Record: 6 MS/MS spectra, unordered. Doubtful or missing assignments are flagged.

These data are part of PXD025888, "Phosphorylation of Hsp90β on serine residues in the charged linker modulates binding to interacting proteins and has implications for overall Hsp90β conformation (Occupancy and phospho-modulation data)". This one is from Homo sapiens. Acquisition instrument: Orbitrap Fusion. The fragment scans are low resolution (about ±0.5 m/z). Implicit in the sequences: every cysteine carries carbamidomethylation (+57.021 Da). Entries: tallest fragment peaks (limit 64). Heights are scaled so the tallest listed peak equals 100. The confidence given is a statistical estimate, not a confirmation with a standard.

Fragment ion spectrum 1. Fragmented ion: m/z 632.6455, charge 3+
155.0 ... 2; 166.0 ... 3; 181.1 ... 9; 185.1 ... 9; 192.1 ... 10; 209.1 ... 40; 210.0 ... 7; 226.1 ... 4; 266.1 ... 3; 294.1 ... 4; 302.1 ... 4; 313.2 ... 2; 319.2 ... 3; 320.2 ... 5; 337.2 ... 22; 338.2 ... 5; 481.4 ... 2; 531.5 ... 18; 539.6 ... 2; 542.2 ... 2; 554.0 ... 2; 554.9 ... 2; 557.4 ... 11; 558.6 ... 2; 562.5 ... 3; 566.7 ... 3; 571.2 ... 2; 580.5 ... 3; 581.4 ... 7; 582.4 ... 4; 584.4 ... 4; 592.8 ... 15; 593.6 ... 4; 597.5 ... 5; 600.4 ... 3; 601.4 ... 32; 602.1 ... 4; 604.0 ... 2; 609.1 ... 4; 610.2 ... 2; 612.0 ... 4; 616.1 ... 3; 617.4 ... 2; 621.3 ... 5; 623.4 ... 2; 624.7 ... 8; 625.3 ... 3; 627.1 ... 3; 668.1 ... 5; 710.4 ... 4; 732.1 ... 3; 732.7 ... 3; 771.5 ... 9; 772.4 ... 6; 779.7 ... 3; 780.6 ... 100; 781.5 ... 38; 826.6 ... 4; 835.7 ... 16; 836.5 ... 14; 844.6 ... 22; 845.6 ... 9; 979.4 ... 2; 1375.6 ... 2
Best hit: AHQPQASDANR(+10)EPVAER(+10)
Probability: 0.99
Precursor error: -0.1 ppm; Intensity explained: 54%
Explained peaks:
155.0 ... 2 unassigned; 166.0 ... 3 unassigned; 181.1 ... 9 a2; 185.1 ... 9 y1; 192.1 ... 10 b2-NH3; 209.1 ... 40 b2; 210.0 ... 7 unassigned; 226.1 ... 4 unassigned; 266.1 ... 3 unassigned; 294.1 ... 4 unassigned; 302.1 ... 4 unassigned; 313.2 ... 2 unassigned; 319.2 ... 3 b3-H2O; 320.2 ... 5 b3-NH3; 337.2 ... 22 b3; 338.2 ... 5 unassigned; 481.4 ... 2 unassigned; 531.5 ... 18 y9(2+); 539.6 ... 2 unassigned; 542.2 ... 2 unassigned; 554.0 ... 2 unassigned; 554.9 ... 2 unassigned; 557.4 ... 11 y15-H2O(3+); 558.6 ... 2 unassigned; 562.5 ... 3 unassigned; 566.7 ... 3 unassigned; 571.2 ... 2 unassigned; 580.5 ... 3 unassigned; 581.4 ... 7 y5; 582.4 ... 4 unassigned; 584.4 ... 4 unassigned; 592.8 ... 15 unassigned; 593.6 ... 4 unassigned; 597.5 ... 5 unassigned; 600.4 ... 3 unassigned; 601.4 ... 32 unassigned; 602.1 ... 4 unassigned; 604.0 ... 2 unassigned; 609.1 ... 4 unassigned; 610.2 ... 2 unassigned; 612.0 ... 4 unassigned; 616.1 ... 3 unassigned; 617.4 ... 2 unassigned; 621.3 ... 5 unassigned; 623.4 ... 2 unassigned; 624.7 ... 8 unassigned; 625.3 ... 3 unassigned; 627.1 ... 3 unassigned; 668.1 ... 5 y12(2+); 710.4 ... 4 y6; 732.1 ... 3 y13(2+); 732.7 ... 3 unassigned; 771.5 ... 9 y14-H2O(2+); 772.4 ... 6 unassigned; 779.7 ... 3 unassigned; 780.6 ... 100 y14(2+); 781.5 ... 38 unassigned; 826.6 ... 4 unassigned; 835.7 ... 16 y15-H2O(2+) or y15-NH3(2+); 836.5 ... 14 unassigned; 844.6 ... 22 y15(2+); 845.6 ... 9 unassigned; 979.4 ... 2 unassigned; 1375.6 ... 2 unassigned

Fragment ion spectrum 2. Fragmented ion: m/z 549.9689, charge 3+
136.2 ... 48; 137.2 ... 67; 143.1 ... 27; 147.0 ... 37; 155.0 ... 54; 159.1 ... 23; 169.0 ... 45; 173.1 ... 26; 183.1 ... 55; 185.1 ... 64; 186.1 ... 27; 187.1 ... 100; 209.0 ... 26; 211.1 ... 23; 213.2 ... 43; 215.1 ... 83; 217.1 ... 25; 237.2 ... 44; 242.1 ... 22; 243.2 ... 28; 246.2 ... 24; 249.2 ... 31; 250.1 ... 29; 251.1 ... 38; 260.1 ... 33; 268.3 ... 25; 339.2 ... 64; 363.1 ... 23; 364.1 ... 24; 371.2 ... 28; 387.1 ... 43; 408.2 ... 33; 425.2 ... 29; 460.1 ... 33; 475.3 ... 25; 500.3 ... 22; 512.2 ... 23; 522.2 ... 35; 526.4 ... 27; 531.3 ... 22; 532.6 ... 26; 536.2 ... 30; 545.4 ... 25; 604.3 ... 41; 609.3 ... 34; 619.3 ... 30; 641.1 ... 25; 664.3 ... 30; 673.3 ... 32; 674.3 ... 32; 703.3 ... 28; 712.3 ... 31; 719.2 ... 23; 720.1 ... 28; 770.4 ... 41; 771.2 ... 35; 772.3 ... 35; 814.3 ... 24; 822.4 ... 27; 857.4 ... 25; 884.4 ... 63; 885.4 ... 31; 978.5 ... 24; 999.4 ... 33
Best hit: unassigned

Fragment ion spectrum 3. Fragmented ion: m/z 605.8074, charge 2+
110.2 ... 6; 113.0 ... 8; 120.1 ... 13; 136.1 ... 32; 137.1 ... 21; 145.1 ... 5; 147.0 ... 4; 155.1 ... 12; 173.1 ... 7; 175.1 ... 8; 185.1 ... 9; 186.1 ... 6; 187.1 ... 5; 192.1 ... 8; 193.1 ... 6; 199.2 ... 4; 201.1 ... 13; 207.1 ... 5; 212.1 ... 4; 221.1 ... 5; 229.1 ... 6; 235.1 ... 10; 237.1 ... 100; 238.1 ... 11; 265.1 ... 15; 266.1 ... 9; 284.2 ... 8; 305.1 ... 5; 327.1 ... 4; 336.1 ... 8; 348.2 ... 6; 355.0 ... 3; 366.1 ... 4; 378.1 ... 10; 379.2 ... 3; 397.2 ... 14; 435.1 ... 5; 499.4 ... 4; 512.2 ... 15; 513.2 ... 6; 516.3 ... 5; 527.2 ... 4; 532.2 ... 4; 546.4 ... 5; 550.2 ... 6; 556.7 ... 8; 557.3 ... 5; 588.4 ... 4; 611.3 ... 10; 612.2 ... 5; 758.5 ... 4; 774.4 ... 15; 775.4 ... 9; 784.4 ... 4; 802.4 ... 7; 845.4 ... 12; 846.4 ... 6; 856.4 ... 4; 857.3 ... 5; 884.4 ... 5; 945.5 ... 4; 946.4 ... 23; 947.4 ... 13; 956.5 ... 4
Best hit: TYTAYVDLEK(+8)
Probability: 0.99
Precursor error: -0.5 ppm; Intensity explained: 51%
Explained peaks:
110.2 ... 6 unassigned; 113.0 ... 8 unassigned; 120.1 ... 13 unassigned; 136.1 ... 32 Imm-Y; 137.1 ... 21 unassigned; 145.1 ... 5 unassigned; 147.0 ... 4 unassigned; 155.1 ... 12 y1; 173.1 ... 7 unassigned; 175.1 ... 8 unassigned; 185.1 ... 9 unassigned; 186.1 ... 6 unassigned; 187.1 ... 5 unassigned; 192.1 ... 8 unassigned; 193.1 ... 6 unassigned; 199.2 ... 4 unassigned; 201.1 ... 13 unassigned; 207.1 ... 5 unassigned; 212.1 ... 4 unassigned; 221.1 ... 5 unassigned; 229.1 ... 6 unassigned; 235.1 ... 10 unassigned; 237.1 ... 100 a2; 238.1 ... 11 unassigned; 265.1 ... 15 b2; 266.1 ... 9 unassigned; 284.2 ... 8 y2; 305.1 ... 5 unassigned; 327.1 ... 4 unassigned; 336.1 ... 8 unassigned; 348.2 ... 6 b3-H2O; 355.0 ... 3 unassigned; 366.1 ... 4 b3; 378.1 ... 10 unassigned; 379.2 ... 3 unassigned; 397.2 ... 14 y3; 435.1 ... 5 unassigned; 499.4 ... 4 unassigned; 512.2 ... 15 y4; 513.2 ... 6 y4+i; 516.3 ... 5 unassigned; 527.2 ... 4 unassigned; 532.2 ... 4 unassigned; 546.4 ... 5 unassigned; 550.2 ... 6 unassigned; 556.7 ... 8 unassigned; 557.3 ... 5 unassigned; 588.4 ... 4 unassigned; 611.3 ... 10 y5; 612.2 ... 5 y5+i; 758.5 ... 4 unassigned; 774.4 ... 15 y6; 775.4 ... 9 y6+i; 784.4 ... 4 unassigned; 802.4 ... 7 unassigned; 845.4 ... 12 y7; 846.4 ... 6 y7+i; 856.4 ... 4 unassigned; 857.3 ... 5 unassigned; 884.4 ... 5 unassigned; 945.5 ... 4 unassigned; 946.4 ... 23 y8; 947.4 ... 13 y8+i; 956.5 ... 4 unassigned

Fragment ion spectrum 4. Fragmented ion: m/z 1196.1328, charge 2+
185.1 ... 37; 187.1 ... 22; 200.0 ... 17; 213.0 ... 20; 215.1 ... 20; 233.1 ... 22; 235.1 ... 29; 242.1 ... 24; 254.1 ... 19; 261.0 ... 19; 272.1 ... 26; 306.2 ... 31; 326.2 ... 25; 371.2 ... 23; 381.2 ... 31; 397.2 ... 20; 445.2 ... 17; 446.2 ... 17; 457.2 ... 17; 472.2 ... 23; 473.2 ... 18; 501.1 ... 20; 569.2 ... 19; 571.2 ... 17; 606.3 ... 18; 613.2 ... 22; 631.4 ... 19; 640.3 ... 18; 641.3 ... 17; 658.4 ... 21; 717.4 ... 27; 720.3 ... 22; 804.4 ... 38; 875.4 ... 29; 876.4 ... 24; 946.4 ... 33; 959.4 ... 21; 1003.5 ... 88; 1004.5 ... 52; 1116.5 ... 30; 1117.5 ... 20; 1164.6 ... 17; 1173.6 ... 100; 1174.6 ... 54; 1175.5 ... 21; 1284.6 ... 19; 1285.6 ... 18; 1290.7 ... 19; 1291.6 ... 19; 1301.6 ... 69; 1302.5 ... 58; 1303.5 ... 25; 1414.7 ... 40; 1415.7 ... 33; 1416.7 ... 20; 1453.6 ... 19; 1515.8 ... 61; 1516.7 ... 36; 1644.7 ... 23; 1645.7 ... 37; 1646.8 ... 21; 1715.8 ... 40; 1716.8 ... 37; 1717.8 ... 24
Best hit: SFAVGTLAETIQGLGAASAQFVSR(+10)
Probability: 0.99
Precursor error: +1.7 ppm; Intensity explained: 61%
Explained peaks:
185.1 ... 37 y1; 187.1 ... 22 unassigned; 200.0 ... 17 unassigned; 213.0 ... 20 unassigned; 215.1 ... 20 unassigned; 233.1 ... 22 unassigned; 235.1 ... 29 b2; 242.1 ... 24 unassigned; 254.1 ... 19 y2-H2O; 261.0 ... 19 unassigned; 272.1 ... 26 y2; 306.2 ... 31 b3; 326.2 ... 25 unassigned; 371.2 ... 23 y3; 381.2 ... 31 unassigned; 397.2 ... 20 unassigned; 445.2 ... 17 b5-NH3; 446.2 ... 17 unassigned; 457.2 ... 17 unassigned; 472.2 ... 23 unassigned; 473.2 ... 18 unassigned; 501.1 ... 20 unassigned; 569.2 ... 19 unassigned; 571.2 ... 17 unassigned; 606.3 ... 18 unassigned; 613.2 ... 22 unassigned; 631.4 ... 19 unassigned; 640.3 ... 18 unassigned; 641.3 ... 17 unassigned; 658.4 ... 21 b7-H2O; 717.4 ... 27 y6; 720.3 ... 22 unassigned; 804.4 ... 38 y7; 875.4 ... 29 y8; 876.4 ... 24 b9; 946.4 ... 33 y9; 959.4 ... 21 b10-H2O; 1003.5 ... 88 y10; 1004.5 ... 52 y10+i; 1116.5 ... 30 y11; 1117.5 ... 20 y11+i; 1164.6 ... 17 unassigned; 1173.6 ... 100 y12; 1174.6 ... 54 y12+i; 1175.5 ... 21 unassigned; 1284.6 ... 19 y13-NH3; 1285.6 ... 18 y13-NH3+i; 1290.7 ... 19 unassigned; 1291.6 ... 19 unassigned; 1301.6 ... 69 y13; 1302.5 ... 58 y13+i; 1303.5 ... 25 unassigned; 1414.7 ... 40 y14; 1415.7 ... 33 y14+i; 1416.7 ... 20 unassigned; 1453.6 ... 19 unassigned; 1515.8 ... 61 y15; 1516.7 ... 36 unassigned; 1644.7 ... 23 y16; 1645.7 ... 37 unassigned; 1646.8 ... 21 unassigned; 1715.8 ... 40 y17; 1716.8 ... 37 y17+i; 1717.8 ... 24 unassigned

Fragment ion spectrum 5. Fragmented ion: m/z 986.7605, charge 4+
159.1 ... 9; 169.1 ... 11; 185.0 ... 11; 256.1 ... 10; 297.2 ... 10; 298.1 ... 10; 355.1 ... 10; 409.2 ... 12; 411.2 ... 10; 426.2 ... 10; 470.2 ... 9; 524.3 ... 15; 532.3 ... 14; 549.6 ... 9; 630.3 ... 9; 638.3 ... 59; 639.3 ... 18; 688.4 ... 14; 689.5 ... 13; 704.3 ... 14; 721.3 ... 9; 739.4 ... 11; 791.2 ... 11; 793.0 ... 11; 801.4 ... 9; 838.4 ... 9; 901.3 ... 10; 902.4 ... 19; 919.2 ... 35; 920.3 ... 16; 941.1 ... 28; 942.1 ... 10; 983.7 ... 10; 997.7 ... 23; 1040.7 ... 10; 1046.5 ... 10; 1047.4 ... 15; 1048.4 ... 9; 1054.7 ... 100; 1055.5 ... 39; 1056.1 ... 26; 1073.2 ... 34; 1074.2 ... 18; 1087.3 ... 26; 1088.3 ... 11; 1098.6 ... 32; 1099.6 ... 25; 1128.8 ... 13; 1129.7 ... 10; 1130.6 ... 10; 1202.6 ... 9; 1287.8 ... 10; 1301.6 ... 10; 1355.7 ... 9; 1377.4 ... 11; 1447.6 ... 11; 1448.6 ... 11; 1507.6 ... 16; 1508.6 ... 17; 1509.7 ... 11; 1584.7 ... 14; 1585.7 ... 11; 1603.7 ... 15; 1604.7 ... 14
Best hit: not identified

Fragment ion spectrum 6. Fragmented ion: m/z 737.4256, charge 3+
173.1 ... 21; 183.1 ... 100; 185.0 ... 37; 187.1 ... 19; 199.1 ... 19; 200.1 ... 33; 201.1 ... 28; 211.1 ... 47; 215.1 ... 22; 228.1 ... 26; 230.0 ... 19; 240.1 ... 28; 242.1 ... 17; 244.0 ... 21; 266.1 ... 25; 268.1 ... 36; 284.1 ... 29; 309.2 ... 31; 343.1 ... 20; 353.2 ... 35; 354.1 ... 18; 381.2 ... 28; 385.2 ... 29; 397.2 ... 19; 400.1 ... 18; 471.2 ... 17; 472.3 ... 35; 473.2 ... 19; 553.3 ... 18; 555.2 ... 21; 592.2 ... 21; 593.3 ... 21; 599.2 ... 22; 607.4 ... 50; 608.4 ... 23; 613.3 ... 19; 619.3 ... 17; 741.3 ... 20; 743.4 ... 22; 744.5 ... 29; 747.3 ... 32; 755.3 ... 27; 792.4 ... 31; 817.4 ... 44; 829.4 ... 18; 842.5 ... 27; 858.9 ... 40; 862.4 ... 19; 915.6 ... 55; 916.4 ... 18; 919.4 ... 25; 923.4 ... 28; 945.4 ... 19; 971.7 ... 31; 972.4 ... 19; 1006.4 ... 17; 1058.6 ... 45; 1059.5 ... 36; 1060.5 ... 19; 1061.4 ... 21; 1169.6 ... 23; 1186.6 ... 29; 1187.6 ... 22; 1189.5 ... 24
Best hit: IGPILDNSTLQSEVK(+8)PILEK(+8)
Probability: 0.99
Precursor error: +0.4 ppm; Intensity explained: 36%
Explained peaks:
173.1 ... 21 unassigned; 183.1 ... 100 unassigned; 185.0 ... 37 unassigned; 187.1 ... 19 unassigned; 199.1 ... 19 y3(2+); 200.1 ... 33 unassigned; 201.1 ... 28 unassigned; 211.1 ... 47 unassigned; 215.1 ... 22 unassigned; 228.1 ... 26 unassigned; 230.0 ... 19 unassigned; 240.1 ... 28 a3; 242.1 ... 17 unassigned; 244.0 ... 21 unassigned; 266.1 ... 25 y2-H2O; 268.1 ... 36 b3; 284.1 ... 29 y2; 309.2 ... 31 unassigned; 343.1 ... 20 unassigned; 353.2 ... 35 unassigned; 354.1 ... 18 unassigned; 381.2 ... 28 b4; 385.2 ... 29 unassigned; 397.2 ... 19 y3; 400.1 ... 18 unassigned; 471.2 ... 17 unassigned; 472.3 ... 35 unassigned; 473.2 ... 19 unassigned; 553.3 ... 18 unassigned; 555.2 ... 21 unassigned; 592.2 ... 21 unassigned; 593.3 ... 21 unassigned; 599.2 ... 22 unassigned; 607.4 ... 50 y5; 608.4 ... 23 y5+i; 613.3 ... 19 unassigned; 619.3 ... 17 unassigned; 741.3 ... 20 unassigned; 743.4 ... 22 y6; 744.5 ... 29 y13(2+); 747.3 ... 32 unassigned; 755.3 ... 27 unassigned; 792.4 ... 31 b8-H2O or y14-H2O(2+); 817.4 ... 44 unassigned; 829.4 ... 18 unassigned; 842.5 ... 27 y7; 858.9 ... 40 y15(2+); 862.4 ... 19 unassigned; 915.6 ... 55 y16(2+); 916.4 ... 18 unassigned; 919.4 ... 25 unassigned; 923.4 ... 28 unassigned; 945.4 ... 19 unassigned; 971.7 ... 31 y8 or y17(2+); 972.4 ... 19 unassigned; 1006.4 ... 17 unassigned; 1058.6 ... 45 y9; 1059.5 ... 36 y9+i; 1060.5 ... 19 unassigned; 1061.4 ... 21 unassigned; 1169.6 ... 23 unassigned; 1186.6 ... 29 y10; 1187.6 ... 22 y10+i; 1189.5 ... 24 unassigned